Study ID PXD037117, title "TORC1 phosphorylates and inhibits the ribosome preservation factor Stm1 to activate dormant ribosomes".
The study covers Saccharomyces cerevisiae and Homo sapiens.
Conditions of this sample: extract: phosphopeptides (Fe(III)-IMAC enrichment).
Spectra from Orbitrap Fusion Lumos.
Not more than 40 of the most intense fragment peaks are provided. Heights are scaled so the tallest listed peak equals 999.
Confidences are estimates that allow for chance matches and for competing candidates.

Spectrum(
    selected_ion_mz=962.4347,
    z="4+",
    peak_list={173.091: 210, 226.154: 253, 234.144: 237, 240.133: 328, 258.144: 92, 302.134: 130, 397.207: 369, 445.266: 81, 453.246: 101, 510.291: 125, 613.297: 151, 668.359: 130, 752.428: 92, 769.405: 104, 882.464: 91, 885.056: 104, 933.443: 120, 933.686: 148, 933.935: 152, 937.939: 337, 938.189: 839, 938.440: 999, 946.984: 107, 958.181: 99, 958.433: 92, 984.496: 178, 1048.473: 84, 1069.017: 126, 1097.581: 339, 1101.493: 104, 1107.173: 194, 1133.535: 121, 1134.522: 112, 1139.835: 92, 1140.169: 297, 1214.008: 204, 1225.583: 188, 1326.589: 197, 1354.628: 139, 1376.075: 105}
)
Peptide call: TAEKPLETNLPKPETNEEDEEEGSMS(ph)ENKIYSK (65%); TAEKPLETNLPKPETNEEDEEEGS(ph)MSENKIYSK (35%)
The site of the modification is ambiguous.
Precursor neutral mass: 3845.710 Da
Fragment ions (top candidate): 234.144 is y2; 397.207 is y3; 510.291 is y4; 752.428 is y6; 1048.473 is y8; 1139.835 is y29+++; 173.091 is b2; 302.134 is b3; 769.405 is b7; 984.496 is b9; 1097.581 is b10; 882.464 is b16++; 946.984 is b17++; 1069.017 is b19++; 1133.535 is b20++; 613.297 is y11-H3PO4++; 1354.628 is y12-H3PO4; 1214.008 is y21-H3PO4++; 1326.589 is y23-H3PO4++; 937.939 is precursor-H3PO4++++; 958.181 is precursor-NH3++++; 226.154 is internal KP; 240.133 is internal EK-H2O; 258.144 is internal EK; 668.359 is internal PLETNL; 938.189 is precursor-H3PO4++++ isotope; 938.440 is precursor-H3PO4++++ 2nd isotope; 958.433 is precursor-NH3++++ isotope; 1140.169 is y29+++ isotope